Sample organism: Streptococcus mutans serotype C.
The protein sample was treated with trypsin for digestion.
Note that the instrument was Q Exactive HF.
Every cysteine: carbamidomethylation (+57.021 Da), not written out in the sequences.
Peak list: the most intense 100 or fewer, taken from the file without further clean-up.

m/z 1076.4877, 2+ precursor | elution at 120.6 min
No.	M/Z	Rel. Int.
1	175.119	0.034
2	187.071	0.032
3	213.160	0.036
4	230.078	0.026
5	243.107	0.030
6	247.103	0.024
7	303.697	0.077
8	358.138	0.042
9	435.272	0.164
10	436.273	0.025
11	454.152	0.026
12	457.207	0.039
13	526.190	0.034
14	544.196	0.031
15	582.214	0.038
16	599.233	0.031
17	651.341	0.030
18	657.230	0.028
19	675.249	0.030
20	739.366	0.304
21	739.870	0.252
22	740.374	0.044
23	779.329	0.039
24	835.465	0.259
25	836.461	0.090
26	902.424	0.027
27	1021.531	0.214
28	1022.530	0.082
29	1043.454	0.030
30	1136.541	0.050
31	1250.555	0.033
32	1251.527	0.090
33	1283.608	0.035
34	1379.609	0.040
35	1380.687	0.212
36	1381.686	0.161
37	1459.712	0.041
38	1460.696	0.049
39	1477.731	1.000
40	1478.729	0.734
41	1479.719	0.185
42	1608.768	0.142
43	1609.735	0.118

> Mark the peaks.
175.119 -> y1, 187.071 -> b2, 230.078 -> int(DGG), 243.107 -> int(GGQ), 435.272 -> y3, 436.273 -> y3 isotope, 457.207 -> int(PPFD), 526.190 -> b6-H2O, 544.196 -> b6, 651.341 -> y5, 657.230 -> b7-H2O, 675.249 -> b7, 739.366 -> y13++, 739.870 -> y13++ isotope, 740.374 -> y13++ 2nd isotope, 835.465 -> y7, 836.461 -> y7 isotope, 1021.531 -> y9, 1022.530 -> y9 isotope, 1136.541 -> y10, 1283.608 -> y11, 1380.687 -> y12, 1381.686 -> y12 isotope, 1459.712 -> y13-H2O, 1460.696 -> y13-NH3, 1477.731 -> y13, 1478.729 -> y13 isotope, 1608.768 -> y14

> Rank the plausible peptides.
1. GEDGGQMPPFDADALTDFIR 99%